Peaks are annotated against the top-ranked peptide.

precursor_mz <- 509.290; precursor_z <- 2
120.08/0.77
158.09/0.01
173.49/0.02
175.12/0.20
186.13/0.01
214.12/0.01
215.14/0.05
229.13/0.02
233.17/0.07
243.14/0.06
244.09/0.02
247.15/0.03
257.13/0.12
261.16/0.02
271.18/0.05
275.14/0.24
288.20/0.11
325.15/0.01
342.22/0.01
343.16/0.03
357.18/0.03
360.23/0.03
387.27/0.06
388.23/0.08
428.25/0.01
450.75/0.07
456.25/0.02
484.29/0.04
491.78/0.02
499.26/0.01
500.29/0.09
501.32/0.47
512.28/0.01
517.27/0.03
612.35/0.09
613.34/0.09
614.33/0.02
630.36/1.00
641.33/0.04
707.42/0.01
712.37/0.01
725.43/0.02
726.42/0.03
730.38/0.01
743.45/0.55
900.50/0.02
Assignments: y1 +R at 175.12; y2 +I at 288.20; y3 +V at 387.27; y4 +N at 501.32; y5 +E at 630.36; y6 +L at 743.45; b2 +(+27.99)-VF at 275.14; b3 +L at 388.23; b4 +E at 517.27; b6 +NV at 730.38; y1-17 at 158.09; y2-17 at 271.18; y4-17 at 484.29; y5-18 at 612.35; y5-17 at 613.34; y6-18 at 725.43; y6-17 at 726.42; b2-18 at 257.13; b4-18 at 499.26; b6-18 at 712.37; a2 at 247.15; a3 at 360.23; p-18^2 at 500.29; int. NV-28 at 186.13; int. NV at 214.12; int. LE-28 at 215.14; int. FL-28 at 233.17; int. LE at 243.14; int. EN at 244.09; int. FL at 261.16; int. ENV-18 at 325.15; int. ENV at 343.16; int. LEN at 357.18; int. LENV at 456.25; immonium F at 120.08
Rank 1: (+27.99)-VFLENVIR
Probability correct: 0.75

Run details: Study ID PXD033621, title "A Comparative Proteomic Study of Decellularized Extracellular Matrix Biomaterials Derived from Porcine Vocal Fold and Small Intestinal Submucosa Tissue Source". Organism: Sus scrofa. Digestion: trypsin. The data come from Orbitrap Fusion.